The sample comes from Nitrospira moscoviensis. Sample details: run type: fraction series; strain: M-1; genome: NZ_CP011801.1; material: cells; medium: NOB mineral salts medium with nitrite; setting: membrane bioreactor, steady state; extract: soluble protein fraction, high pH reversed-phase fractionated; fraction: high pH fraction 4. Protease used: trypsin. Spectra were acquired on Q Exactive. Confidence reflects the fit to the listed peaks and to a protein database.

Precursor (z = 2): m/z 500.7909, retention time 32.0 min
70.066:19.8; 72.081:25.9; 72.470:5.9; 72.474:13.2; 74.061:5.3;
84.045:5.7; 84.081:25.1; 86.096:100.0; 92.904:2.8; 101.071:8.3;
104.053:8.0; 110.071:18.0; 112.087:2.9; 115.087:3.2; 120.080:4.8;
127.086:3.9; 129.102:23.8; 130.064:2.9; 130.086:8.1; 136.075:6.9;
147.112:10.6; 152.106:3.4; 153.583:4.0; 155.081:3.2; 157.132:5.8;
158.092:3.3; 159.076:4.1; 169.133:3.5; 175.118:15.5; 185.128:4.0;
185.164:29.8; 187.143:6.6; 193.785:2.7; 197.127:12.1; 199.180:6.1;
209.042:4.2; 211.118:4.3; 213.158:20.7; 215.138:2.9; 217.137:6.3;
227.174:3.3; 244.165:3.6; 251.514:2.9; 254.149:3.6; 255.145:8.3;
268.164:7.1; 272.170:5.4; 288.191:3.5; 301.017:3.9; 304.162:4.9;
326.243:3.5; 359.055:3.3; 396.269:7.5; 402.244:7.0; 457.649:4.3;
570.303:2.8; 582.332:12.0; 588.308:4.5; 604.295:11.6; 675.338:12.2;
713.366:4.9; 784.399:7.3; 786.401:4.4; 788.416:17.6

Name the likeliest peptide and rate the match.
VLLASDVQR
Match confidence: confident, 99%

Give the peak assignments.
72.081 V immonium
84.045 Q-NH3 immonium
86.096 L/I immonium
101.071 Q immonium
112.087 R-NH3 immonium
157.132 int. LA-CO
158.092 y1-NH3
159.076 int. AS
175.118 y1
185.128 int. LA
185.164 a2
199.180 int. LL-CO
213.158 b2
227.174 int. LL
326.243 b3
402.244 y3
604.295 y5
675.338 y6
788.416 y7

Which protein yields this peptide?
Putative Amidase enhancer protein LytB (NITMOv2_0864, A0A0K2G8W1), residues 33 to 41.